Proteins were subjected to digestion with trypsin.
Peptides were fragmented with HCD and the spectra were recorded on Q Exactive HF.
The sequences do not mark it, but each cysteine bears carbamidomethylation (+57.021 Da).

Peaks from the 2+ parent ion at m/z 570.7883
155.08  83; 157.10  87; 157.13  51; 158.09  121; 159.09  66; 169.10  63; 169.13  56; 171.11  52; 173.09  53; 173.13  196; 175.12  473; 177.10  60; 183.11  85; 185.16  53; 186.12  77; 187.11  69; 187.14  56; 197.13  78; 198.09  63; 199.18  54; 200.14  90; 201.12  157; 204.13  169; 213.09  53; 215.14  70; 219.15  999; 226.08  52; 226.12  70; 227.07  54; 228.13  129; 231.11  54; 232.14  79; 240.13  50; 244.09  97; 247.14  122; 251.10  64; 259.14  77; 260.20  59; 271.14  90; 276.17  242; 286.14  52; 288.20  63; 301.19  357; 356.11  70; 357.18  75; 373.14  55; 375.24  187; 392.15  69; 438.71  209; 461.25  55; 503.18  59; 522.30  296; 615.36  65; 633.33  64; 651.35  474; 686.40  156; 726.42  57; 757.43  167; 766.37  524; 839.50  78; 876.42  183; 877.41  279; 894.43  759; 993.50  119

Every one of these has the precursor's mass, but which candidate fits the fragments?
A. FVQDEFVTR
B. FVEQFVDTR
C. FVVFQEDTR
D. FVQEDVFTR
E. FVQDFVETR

The peptide is FVQDEFVTR (A). b and y ion matches: 9 for A, 5 for B, 5 for C, 7 for D and 7 for E.

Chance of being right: 0.99
Assigned peaks: 158.09 y1-NH3, 173.13 int(VT-CO), 175.12 y1, 183.11 int(VT-H2O), 200.14 int(VQ-CO), 201.12 int(VT), 219.15 a2, 228.13 int(VQ), 244.09 int(QD), 247.14 b2, 259.14 y2-NH3, 276.17 y2, 373.14 int(QDE), 375.24 y3, 392.15 int(DEF), 438.71 y7-H2O++, 522.30 y4, 633.33 y5-H2O, 651.35 y5, 766.37 y6, 876.42 y7-H2O, 877.41 y7-NH3, 894.43 y7, 993.50 y8